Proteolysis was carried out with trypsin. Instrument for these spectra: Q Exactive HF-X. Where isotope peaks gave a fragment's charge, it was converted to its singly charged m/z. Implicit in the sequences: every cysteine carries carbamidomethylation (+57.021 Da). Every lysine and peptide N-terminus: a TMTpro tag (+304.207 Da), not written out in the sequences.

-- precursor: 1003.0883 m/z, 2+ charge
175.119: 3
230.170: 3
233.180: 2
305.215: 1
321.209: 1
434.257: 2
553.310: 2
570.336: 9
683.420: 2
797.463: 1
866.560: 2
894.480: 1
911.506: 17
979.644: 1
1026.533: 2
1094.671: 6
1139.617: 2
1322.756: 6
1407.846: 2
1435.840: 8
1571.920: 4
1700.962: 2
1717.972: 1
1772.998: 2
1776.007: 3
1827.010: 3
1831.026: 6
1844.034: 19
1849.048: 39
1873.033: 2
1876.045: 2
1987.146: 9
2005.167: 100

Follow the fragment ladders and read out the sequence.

The neutral mass is 2004.162 Da for the 2+ precursor at m/z 1003.0883.

y ions read from the C-terminal end; the starting point is water plus a proton (19.018):
y1 175.119: +156.101 = R
y(n) 570.336: +395.217 = a stretch that the mass alone does not identify
y(n) 683.420: +113.084 = L/I
y(n) 797.463: +114.043 = N
y(n) 911.506: +114.043 = N
y(n) 1026.533: +115.027 = D
y(n) 1139.617: +113.084 = L/I
y(n) 1571.920: +432.303 = K(+304.21)
Subtracting the last y ion from MH+: 433.25 = E with the terminal +304.21

We read the b series from the N-terminus, starting from a proton (1.007):
b1 434.257: +433.250 = E with the terminal +304.21
b2 866.560: +432.303 = K(+304.21)
b3 979.644: +113.084 = L/I
b4 1094.671: +115.027 = D
b6 1322.756: +228.085 = possibly M + P, or N + N
b7 1435.840: +113.084 = L/I
b(n) 1717.972: +282.132 = a stretch that the mass alone does not identify
Between the last b ion and the whole peptide (MH+ - H2O): 269.19 = possibly L/I + R

Between the cleavages of b 1717.972 and y 175.119, by the precursor mass: 113.09 = L/I

Result: EKLDNNL<gap 282.132>LR, incomplete where a mass is shown. L = Leu or Ile.

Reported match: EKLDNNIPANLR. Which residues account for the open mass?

PAN accounts for the 282.132 gap (calc. 282.133).
Peptide mass: 2004.161 Da (calculated).

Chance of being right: 99%
Assignments:
175.119 y1
305.215 intact tag
434.257 b1
553.310 y5-NH3
570.336 y5
683.420 y6
797.463 y7
866.560 b2
894.480 y8-NH3
911.506 y8
979.644 b3
1026.533 y9
1094.671 b4
1139.617 y10
1322.756 b6
1407.846 a7
1435.840 b7
1571.920 y11
1700.962 b10-NH3
1717.972 b10
2005.167 p